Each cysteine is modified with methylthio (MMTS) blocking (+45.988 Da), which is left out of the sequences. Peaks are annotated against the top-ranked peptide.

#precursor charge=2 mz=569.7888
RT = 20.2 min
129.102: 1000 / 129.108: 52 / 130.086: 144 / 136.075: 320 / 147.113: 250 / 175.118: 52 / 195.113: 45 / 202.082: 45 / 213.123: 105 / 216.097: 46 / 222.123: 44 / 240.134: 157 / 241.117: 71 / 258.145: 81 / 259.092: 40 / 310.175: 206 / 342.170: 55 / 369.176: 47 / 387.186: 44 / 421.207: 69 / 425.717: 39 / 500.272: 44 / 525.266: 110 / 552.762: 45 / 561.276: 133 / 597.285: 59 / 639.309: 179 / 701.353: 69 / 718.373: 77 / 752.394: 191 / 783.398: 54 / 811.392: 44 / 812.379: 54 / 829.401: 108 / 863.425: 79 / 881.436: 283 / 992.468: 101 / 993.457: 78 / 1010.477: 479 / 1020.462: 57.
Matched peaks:
y1: 147.113
y2: 310.175
y4: 525.266
y5: 639.309
y6: 752.394
y7: 881.436
y8: 1010.477
b2: 258.145
b3: 387.186
b4: 500.272
b6: 701.353
b7: 829.401
b8: 992.468
y1-H2O: 129.102
y1-NH3: 130.086
y3-NH3: 421.207
y7-H2O: 863.425
y8-NH3: 993.457
b2-H2O: 240.134
b2-NH3: 241.117
b3-H2O: 369.176
b5-NH3: 597.285
b6-H2O++: 342.170
b7-H2O: 811.392
b7-NH3: 812.379
parent-NH3++: 561.276
int(NS): 202.082
int(SQ): 216.097
int(EE): 259.092
immonium Y: 136.075
Top hit: KEELNSQYK - firm, 99%
PTMs: none
Chemical formula: C49H79N13O18
Share of listed intensity explained: 89%
Cleavages seen: 8 of 8
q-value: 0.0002
Species: Marchantia polymorpha
Neutral mass: 1137.563 Da

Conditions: The specimen is from Marchantia polymorpha. Protein digestion was performed with trypsin. For these measurements the instrument was Orbitrap Exploris 480 and fragmentation was done by HCD.